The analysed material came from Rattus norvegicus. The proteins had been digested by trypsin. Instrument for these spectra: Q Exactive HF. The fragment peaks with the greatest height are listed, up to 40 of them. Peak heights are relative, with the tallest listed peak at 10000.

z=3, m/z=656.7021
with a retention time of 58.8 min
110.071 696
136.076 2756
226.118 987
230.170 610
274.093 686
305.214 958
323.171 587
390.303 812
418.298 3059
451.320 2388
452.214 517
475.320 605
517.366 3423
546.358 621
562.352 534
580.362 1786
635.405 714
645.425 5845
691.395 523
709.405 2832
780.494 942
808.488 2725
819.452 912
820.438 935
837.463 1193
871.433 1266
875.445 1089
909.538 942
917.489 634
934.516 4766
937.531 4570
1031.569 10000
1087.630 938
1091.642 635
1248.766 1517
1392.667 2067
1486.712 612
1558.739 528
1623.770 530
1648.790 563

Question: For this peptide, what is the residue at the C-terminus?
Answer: Lysine [K].

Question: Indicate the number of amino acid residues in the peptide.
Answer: Its length is 11 residues.

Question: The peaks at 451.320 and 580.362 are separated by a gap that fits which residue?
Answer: The gap amounts to 129.042; the matching residue is glutamate (E) at residue mass 129.043.

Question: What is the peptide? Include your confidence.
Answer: (+304.21)-LVQYEPPQEEK(+304.21) - 99%

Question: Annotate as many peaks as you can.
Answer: 451.320: y1; 580.362: y2; 709.405: y3; 837.463: y4; 934.516: y5; 1031.569: y6; 418.298: b1; 517.366: b2; 645.425: b3; 808.488: b4; 937.531: b5; 562.352: y2-H2O; 691.395: y3-H2O; 819.452: y4-H2O; 820.438: y4-NH3; 917.489: y5-NH3; 390.303: a1; 780.494: a4; 909.538: a5; 226.118: internal PQ; 323.171: internal PPQ; 452.214: internal EPPQ; 136.076: immonium Y; 305.214: whole tag

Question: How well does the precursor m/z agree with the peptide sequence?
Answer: Calculation gives m/z 656.7026, hence an error of -0.8 ppm.

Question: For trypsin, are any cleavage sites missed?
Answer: The peptide contains none.

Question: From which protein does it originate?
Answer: RCG31143 (Mycbp, A6IS38), residues 90 to 100.

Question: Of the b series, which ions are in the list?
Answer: b1, b2, b3, b4 and b5.